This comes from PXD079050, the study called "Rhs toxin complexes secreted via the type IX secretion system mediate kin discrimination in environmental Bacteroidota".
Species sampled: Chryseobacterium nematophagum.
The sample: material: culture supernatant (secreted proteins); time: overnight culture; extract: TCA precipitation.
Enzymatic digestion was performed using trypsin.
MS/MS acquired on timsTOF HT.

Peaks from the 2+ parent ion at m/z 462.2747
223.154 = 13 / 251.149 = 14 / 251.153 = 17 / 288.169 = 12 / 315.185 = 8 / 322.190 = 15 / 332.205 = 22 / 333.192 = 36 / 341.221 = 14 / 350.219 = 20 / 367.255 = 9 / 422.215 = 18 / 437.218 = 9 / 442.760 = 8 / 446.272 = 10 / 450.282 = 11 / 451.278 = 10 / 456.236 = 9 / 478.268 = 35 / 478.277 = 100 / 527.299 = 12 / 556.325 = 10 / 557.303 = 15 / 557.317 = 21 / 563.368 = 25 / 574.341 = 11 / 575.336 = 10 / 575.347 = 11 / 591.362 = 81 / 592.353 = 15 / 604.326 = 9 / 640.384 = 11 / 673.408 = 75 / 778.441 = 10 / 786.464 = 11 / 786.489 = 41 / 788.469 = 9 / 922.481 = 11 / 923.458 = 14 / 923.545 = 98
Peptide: HIVQIWK
Match probability: 99%
Alternatives: none found
Precursor mass error: -4.4 ppm | Explained intensity: 68% | Bonds covered: 5 of 6 | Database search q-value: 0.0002 | Neutral mass: 922.535 Da
Peak identities:
223.15	a2
251.15	b2
332.21	b3-H2O
333.19	y2
341.22	internal IVQ
350.22	b3
446.27	y3
450.28	a4
478.28	b4
527.30	internal VQIW
556.33	y4-H2O
557.30	y4-NH3
563.37	a5
574.34	y4
591.36	b5
673.41	y5
786.49	y6
923.55	parent